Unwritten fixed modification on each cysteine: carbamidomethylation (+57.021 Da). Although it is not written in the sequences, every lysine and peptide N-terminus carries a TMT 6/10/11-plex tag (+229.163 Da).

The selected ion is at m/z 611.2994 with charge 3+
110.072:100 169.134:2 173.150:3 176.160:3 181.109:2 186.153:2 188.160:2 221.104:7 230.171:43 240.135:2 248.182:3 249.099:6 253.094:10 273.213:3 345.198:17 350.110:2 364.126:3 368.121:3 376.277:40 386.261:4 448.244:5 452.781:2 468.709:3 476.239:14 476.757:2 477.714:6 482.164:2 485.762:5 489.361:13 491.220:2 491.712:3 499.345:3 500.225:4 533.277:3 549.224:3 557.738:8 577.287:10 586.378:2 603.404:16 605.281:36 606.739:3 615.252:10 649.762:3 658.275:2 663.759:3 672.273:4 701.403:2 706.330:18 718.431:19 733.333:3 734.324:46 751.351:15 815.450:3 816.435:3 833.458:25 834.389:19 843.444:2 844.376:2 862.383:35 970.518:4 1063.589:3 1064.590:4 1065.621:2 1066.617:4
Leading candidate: DMEEQHDDNIK
Certainty: 99%
Modified residues: only the fixed ones | Molecular formula: C70[13C]8H124N18[15N]2O28S | Calculated mass: 1830.8824 Da | Precursor mass error: -3.3 ppm | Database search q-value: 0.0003 | Residues the ladder does not order: none
Fragment matches: imm H (110.072) | intact tag (230.171) | int HD (253.094) | b1 (345.198) | int HDD (368.121) | y1 (376.277) | a2 (448.244) | b2 (476.239) | y6-H2O++ (476.757) | int HDDN (482.164) | y6++ (485.762) | y2 (489.361) | b6-H2O++ (491.220) | b6-NH3++ (491.712) | b6++ (500.225) | b7-NH3++ (549.224) | b7++ (557.738) | a3 (577.287) | y3-NH3 (586.378) | y3 (603.404) | b3 (605.281) | b8-NH3++ (606.739) | b8++ (615.252) | b9-NH3++ (663.759) | b9++ (672.273) | y4-NH3 (701.403) | a4 (706.330) | y4 (718.431) | b4 (734.324) | y5-H2O (815.450) | y5-NH3 (816.435) | y5 (833.458) | a5 (834.389) | b5-H2O (844.376) | b5 (862.383) | y6 (970.518)

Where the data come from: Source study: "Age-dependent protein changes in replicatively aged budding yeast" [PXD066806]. The specimen is from Saccharomyces cerevisiae. Sample conditions: strain: BY4743 (diploid); material: isolated nuclei. The protein sample was treated with trypsin for digestion. The mass spectrometer was Q Exactive.